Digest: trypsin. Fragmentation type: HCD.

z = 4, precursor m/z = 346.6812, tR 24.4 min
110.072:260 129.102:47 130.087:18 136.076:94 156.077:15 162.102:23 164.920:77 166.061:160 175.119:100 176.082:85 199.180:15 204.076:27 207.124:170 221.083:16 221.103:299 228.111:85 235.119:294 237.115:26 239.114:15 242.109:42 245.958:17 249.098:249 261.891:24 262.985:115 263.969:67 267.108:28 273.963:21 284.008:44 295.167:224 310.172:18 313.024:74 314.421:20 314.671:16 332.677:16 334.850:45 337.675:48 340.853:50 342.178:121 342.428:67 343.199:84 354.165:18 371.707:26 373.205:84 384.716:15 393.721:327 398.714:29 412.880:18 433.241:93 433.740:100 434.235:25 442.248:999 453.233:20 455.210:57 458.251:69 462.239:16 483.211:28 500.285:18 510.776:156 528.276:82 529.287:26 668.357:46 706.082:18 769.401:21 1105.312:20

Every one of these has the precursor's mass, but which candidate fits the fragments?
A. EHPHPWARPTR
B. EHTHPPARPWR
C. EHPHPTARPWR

Option C, EHPHPTARPWR. For the b and y ions, the match counts are 8 for A, 5 for B and 10 for C.

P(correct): 0.99
Ion assignments: 110.07 is Imm-H, 175.12 is y1, 207.12 is int. HP-CO, 235.12 is int. HP, 239.11 is a2, 242.11 is b4-H2O 2+, 249.10 is b2-H2O, 267.11 is b2, 295.17 is y7 3+, 314.42 is y10 4+, 314.67 is y10 4+ isotope, 340.85 is y8 3+, 342.18 is prec-H2O 4+, 342.43 is prec-NH3 4+, 343.20 is y5 2+, 373.21 is y9 3+, 384.72 is y6-H2O 2+, 393.72 is y6 2+, 433.24 is y7-H2O 2+, 433.74 is y7-H2O 2+ isotope, 442.25 is y7 2+, 458.25 is y3, 483.21 is b4-H2O, 510.78 is y8 2+, 668.36 is y5-NH3